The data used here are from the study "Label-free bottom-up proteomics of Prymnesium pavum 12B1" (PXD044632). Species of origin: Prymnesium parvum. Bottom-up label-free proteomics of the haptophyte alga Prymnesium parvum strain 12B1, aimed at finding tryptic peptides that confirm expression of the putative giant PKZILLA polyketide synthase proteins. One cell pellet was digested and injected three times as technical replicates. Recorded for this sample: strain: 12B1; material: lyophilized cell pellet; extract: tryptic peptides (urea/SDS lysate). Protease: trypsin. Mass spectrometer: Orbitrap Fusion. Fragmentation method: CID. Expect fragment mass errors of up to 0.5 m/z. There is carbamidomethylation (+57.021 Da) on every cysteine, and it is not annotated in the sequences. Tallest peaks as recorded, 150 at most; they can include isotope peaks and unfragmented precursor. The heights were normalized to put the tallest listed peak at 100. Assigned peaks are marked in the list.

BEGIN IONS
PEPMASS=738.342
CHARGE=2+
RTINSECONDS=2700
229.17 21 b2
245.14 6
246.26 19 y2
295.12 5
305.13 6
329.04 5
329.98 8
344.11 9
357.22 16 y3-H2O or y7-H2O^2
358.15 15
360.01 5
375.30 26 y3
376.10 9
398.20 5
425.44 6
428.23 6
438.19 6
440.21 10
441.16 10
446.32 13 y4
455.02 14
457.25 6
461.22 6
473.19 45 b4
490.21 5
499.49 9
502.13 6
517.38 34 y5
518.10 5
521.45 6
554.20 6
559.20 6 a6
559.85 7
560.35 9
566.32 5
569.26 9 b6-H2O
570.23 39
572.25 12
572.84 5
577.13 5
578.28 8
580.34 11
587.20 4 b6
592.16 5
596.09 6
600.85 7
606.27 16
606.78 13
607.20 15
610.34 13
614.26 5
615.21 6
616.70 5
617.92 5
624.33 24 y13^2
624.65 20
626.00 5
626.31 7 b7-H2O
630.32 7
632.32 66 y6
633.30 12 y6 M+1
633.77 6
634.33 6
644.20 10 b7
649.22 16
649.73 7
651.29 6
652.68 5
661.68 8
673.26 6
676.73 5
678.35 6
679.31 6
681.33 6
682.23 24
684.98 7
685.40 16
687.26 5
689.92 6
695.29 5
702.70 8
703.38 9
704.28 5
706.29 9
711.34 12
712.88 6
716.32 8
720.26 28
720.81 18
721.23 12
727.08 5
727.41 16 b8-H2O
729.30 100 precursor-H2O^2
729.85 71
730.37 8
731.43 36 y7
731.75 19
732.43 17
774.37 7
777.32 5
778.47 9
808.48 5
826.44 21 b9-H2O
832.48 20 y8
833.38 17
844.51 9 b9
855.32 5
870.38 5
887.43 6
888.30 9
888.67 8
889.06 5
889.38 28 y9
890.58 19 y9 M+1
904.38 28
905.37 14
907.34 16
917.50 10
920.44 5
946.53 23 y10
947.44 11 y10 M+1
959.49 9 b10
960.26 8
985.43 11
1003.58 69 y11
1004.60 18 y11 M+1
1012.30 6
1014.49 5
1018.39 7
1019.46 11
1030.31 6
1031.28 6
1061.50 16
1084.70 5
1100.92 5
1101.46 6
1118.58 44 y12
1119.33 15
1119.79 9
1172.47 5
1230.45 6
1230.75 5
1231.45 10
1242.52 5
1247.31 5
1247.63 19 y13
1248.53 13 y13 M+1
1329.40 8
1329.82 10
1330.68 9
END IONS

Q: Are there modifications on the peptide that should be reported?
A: No, nothing to report.

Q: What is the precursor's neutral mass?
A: (m/z − 1.00728) × 2 = 1474.669 Da.

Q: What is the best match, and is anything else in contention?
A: IDEDGGGTVDAAEVK, secure, 99%

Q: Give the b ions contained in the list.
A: b2, b4, b6, b7, b9 and b10.

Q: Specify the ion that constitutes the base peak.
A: m/z: 729.30 | Ion: precursor-H2O^2 | Description: the whole peptide after loss of water

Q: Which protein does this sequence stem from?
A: EF-hand domain-containing protein (AB1Y20_008831, A0AB34IRL5), residues 54 to 68.

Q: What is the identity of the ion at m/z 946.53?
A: The ion y10 gives the peak at m/z 946.53; it corresponds to the last 10 residues (GGTVDAAEVK), charge 1+.